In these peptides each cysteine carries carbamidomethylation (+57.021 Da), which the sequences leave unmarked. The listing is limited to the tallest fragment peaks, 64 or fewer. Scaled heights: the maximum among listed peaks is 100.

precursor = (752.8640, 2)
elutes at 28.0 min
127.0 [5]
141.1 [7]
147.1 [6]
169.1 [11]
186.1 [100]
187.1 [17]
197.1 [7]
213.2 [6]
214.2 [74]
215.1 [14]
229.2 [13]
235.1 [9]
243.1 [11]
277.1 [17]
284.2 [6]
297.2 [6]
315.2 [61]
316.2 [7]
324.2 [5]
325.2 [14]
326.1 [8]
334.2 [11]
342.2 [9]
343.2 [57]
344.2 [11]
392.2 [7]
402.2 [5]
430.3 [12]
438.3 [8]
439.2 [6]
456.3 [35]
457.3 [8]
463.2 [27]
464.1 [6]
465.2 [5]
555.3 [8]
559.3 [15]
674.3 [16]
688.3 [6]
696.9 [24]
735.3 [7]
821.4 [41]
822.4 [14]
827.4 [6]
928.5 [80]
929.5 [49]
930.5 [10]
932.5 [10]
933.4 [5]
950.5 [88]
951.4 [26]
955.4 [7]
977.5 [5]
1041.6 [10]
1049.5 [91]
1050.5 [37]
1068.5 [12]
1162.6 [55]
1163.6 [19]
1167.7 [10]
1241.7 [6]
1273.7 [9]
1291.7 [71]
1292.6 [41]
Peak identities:
186.1  a2
1049.5  y9
950.5  y8
928.5  b8-H2O
214.2  b2
1291.7  y11
315.2  y3 or a3
343.2  b3
1162.6  y10
929.5  b8-H2O 13C
1292.6  y11 13C
821.4  y7
1050.5  y9 13C
456.3  b4
951.4  y8 13C
1163.6  y10 13C
674.3  y6
559.3  y5
325.2  b3-H2O
822.4  y7 13C
430.3  y4
932.5  y8-H2O
1273.7  y11-H2O
438.3  b4-H2O
555.3  b5
457.3  b4 13C
197.1  b2-NH3
147.1  y1
297.2  y3-H2O
402.2  y7-H2O^2
Proposed sequence: NVELVEFDEDPAK (prob. 0.99)
Formula: C66H101N15O25; Theoretical neutral mass: 1503.7093 Da; Cleavages seen: 9 of 12; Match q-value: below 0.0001; Source protein: Probable transcription termination protein NusA (nusA, A9A465); Residues: 68-80; Neutral mass: 1503.713 Da; Order not shown by the fragments: N1-V2, D10-A12

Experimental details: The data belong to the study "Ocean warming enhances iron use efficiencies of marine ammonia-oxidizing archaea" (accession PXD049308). Sample from Nitrosopumilus maritimus SCM1. Mid-exponential cells; proteins extracted by modified bead-beating method, trypsin digested; LC-MS/MS on Dionex nanoLC coupled to Thermo Orbitrap Fusion. Sample details: strain: SCM1; material: whole cells; medium: trace metal clean medium with 1 mM ammonia. enzyme=trypsin. Instrument for these spectra: Orbitrap Fusion. Expect fragment mass errors of up to 0.5 m/z.